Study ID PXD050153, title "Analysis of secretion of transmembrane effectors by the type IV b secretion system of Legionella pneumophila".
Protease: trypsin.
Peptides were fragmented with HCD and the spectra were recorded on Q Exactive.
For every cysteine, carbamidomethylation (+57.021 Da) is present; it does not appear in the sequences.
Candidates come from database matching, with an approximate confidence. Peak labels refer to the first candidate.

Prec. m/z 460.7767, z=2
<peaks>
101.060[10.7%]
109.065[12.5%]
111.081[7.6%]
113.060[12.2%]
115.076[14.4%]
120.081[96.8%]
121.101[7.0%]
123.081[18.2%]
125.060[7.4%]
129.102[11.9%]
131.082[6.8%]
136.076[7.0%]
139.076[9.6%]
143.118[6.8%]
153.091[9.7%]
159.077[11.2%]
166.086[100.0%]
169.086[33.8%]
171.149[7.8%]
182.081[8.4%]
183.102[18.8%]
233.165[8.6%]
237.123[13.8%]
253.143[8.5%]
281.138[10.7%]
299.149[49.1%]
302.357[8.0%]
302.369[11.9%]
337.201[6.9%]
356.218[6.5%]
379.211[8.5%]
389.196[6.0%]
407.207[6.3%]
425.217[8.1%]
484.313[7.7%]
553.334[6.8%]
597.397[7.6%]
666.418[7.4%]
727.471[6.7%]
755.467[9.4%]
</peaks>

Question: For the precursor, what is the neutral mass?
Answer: Neutral mass = 2 × (m/z − 1.00728) = 919.539 Da.

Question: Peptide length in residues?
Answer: The peptide is 8 residues long.

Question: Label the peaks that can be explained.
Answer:
* 120.08 = immonium F
* 166.09 = y1
* 237.12 = y2
* 356.22 = int(IEL)
* 484.31 = b4
* 597.40 = b5
* 666.42 = b6-H2O
* 727.47 = a7
* 755.47 = b7

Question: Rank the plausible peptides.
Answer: {"KIELISAF": "near certain"}

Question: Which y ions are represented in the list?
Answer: y1 and y2.

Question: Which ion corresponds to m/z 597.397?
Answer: The ion b5 gives the peak at m/z 597.397; it corresponds to the first 5 residues (KIELI), charge 1+.

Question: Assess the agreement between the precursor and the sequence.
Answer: The expected m/z is 460.7762, making the error +1.1 ppm.